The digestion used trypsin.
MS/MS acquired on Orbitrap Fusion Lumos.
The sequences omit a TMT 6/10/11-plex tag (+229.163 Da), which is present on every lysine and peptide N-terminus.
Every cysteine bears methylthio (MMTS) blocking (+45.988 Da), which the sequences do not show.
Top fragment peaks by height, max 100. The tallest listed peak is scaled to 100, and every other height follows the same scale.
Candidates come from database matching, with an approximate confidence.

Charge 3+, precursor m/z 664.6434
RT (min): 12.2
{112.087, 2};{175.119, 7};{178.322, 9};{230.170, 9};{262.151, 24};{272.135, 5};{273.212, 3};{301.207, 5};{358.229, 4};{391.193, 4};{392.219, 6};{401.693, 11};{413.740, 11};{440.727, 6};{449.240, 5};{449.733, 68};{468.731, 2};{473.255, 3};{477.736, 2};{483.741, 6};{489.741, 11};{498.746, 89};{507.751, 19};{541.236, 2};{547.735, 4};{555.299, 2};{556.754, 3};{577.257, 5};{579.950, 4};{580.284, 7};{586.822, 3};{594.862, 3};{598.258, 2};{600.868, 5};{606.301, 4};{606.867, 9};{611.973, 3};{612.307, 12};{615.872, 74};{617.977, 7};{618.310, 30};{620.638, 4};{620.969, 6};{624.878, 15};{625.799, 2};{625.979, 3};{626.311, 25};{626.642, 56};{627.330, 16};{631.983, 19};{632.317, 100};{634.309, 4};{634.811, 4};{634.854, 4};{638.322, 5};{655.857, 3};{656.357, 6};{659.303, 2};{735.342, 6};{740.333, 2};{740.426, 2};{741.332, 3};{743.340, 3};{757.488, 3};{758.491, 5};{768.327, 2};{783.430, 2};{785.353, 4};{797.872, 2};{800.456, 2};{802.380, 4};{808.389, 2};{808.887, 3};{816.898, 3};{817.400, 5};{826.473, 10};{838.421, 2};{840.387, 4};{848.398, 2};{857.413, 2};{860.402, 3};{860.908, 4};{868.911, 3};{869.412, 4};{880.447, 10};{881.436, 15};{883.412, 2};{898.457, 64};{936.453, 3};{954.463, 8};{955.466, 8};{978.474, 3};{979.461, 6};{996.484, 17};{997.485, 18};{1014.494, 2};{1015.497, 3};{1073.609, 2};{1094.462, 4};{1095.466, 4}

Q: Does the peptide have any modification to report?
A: Yes: phosphorylation on S10.

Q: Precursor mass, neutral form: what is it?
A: 1990.908 Da; that is (m/z − 1.00728) times 3.

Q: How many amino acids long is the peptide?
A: 16 residues in total.

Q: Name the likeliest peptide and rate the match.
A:
- AGPGDRDPPS(ph)RGEESR	99%

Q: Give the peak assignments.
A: 112.087: immonium R-NH3 | 175.119: y1 | 230.170: whole tag | 262.151: y2 | 272.135: int DR | 273.212: a1 | 301.207: b1 | 358.229: b2 | 391.193: y3 | 392.219: b6(2+) | 401.693: y7-H3PO4(2+) | 440.727: b7-H2O(2+) | 449.733: b7(2+) | 489.741: b8-NH3(2+) | 498.746: y9-H3PO4(2+) | 541.236: int PGDRD | 547.735: y9(2+) | 577.257: y5 | 627.330: b5 | 631.983: precursor-H3PO4(3+) | 634.309: y11-H3PO4(2+) | 634.811: y11-H3PO4(2+) isotope | 783.430: b6 | 802.380: y7-H3PO4 | 816.898: b14-H3PO4(2+) | 817.400: b14-H3PO4(2+) isotope | 880.447: b7-H2O | 881.436: b7-NH3 | 898.457: b7 | 996.484: y9-H3PO4 | 997.485: y9-H3PO4 isotope | 1094.462: y9 | 1095.466: y9 isotope

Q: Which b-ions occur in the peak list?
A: b1, b2, b5, b6 and b7.